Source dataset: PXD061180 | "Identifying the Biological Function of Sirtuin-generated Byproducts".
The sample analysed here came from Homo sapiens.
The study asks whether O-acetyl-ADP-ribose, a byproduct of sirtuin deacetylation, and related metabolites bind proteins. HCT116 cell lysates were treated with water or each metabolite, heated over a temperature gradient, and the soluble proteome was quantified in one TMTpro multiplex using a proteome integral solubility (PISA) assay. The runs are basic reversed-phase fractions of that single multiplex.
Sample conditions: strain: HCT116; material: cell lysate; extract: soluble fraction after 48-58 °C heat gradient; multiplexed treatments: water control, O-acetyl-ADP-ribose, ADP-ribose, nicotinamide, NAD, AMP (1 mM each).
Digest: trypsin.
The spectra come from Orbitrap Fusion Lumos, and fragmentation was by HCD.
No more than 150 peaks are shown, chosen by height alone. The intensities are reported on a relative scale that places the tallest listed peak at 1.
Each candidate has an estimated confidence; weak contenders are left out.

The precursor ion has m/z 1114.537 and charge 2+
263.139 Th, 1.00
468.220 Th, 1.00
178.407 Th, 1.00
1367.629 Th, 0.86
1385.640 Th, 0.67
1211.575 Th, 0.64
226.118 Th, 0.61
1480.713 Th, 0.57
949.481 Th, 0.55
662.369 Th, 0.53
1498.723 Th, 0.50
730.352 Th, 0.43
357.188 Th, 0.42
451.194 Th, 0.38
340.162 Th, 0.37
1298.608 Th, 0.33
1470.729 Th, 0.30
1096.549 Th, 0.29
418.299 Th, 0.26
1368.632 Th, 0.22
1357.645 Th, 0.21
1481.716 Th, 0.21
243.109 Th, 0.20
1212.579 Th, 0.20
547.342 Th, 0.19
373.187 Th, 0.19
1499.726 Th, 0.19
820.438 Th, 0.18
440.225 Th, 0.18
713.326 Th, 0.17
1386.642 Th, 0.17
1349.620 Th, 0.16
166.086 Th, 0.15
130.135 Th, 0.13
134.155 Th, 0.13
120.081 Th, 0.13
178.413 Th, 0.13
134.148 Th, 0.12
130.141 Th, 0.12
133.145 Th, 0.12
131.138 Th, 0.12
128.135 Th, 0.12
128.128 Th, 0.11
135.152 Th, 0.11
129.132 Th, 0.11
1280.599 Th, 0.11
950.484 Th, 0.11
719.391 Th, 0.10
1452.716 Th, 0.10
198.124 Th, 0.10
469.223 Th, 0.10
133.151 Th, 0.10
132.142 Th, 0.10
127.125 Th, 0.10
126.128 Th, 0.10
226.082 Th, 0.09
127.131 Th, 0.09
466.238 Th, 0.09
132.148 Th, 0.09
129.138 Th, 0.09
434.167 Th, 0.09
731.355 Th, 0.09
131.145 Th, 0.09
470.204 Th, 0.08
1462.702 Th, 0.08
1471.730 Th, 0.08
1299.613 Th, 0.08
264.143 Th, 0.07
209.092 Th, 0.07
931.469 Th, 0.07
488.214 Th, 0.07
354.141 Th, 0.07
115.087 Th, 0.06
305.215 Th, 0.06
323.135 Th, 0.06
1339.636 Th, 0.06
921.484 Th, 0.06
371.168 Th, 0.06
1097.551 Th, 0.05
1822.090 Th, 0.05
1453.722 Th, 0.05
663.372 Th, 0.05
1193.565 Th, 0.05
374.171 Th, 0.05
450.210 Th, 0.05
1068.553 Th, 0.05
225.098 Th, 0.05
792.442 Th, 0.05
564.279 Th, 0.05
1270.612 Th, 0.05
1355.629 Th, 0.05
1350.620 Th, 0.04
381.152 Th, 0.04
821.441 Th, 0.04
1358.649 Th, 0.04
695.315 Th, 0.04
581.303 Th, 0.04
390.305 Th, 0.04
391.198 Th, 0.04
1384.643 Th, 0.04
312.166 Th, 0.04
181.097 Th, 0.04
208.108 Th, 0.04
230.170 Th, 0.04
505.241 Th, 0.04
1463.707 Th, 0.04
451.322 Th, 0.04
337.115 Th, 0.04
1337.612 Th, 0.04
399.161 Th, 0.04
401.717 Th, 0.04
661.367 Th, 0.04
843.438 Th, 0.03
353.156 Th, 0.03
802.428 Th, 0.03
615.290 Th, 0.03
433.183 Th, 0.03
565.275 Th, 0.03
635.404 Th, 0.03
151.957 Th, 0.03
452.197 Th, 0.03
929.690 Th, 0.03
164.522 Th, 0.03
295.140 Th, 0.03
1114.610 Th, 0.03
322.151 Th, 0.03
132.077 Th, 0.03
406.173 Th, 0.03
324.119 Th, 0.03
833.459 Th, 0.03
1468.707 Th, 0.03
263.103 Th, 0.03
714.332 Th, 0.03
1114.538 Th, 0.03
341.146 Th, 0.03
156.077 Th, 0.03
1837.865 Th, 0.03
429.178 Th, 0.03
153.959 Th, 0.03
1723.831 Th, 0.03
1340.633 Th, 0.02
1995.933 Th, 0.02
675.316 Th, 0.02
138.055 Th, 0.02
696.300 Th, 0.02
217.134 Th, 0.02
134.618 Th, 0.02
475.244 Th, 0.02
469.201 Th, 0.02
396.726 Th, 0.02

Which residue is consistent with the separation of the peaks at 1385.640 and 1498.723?
Taking the difference yields 113.083, in agreement with leucine or isoleucine (L/I), residue mass 113.084.

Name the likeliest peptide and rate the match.
(tmtpro)-LEDGTEFDSSLPQNQPF
Confidence: secure, 99%

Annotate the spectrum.
120.081 imm F, 126.128 tag reporter, 127.125 tag reporter, 127.131 tag reporter, 128.128 tag reporter, 128.135 tag reporter, 129.132 tag reporter, 129.138 tag reporter, 130.135 tag reporter, 130.141 tag reporter, 131.138 tag reporter, 131.145 tag reporter, 132.142 tag reporter, 132.148 tag reporter, 133.145 tag reporter, 133.151 tag reporter, 134.148 tag reporter, 134.155 tag reporter, 135.152 tag reporter, 166.086 y1, 198.124 int PQ-CO, 226.118 int PQ, 243.109 int QN, 263.103 int FD, 263.139 y2, 264.143 y2 M+1, 305.215 whole tag, 340.162 int PQN, 371.168 int QNQ, 373.187 y3-H2O, 374.171 y3-NH3, 390.305 a1, 391.198 y3, 418.299 b1, 468.220 int PQNQ, 469.223 int PQNQ M+1, 488.214 y4-NH3, 505.241 y4, 547.342 b2, 565.275 int PQNQP, 662.369 b3, 663.372 b3 M+1, 713.326 y6-NH3, 714.332 y6-NH3 M+1, 719.391 b4, 730.352 y6, 731.355 y6 M+1, 792.442 a5, 802.428 b5-H2O, 820.438 b5, 821.441 b5 M+1, 843.438 y7, 921.484 a6, 931.469 b6-H2O, 949.481 b6, 950.484 b6 M+1, 1068.553 a7, 1096.549 b7, 1097.551 b7 M+1, 1114.538 precursor^2, 1193.565 b8-H2O, 1211.575 b8, 1212.579 b8 M+1, 1270.612 a9, 1280.599 b9-H2O, 1298.608 b9, 1299.613 b9 M+1, 1357.645 a10, 1358.649 a10 M+1, 1367.629 b10-H2O, 1368.632 b10-H2O M+1, 1385.640 b10, 1386.642 b10 M+1, 1470.729 a11, 1471.730 a11 M+1, 1480.713 b11-H2O, 1481.716 b11-H2O M+1, 1498.723 b11, 1499.726 b11 M+1, 1723.831 b13, 1837.865 b14

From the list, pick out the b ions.
b1, b2, b3, b4, b5, b6, b7, b8, b9, b10, b11, b13 and b14.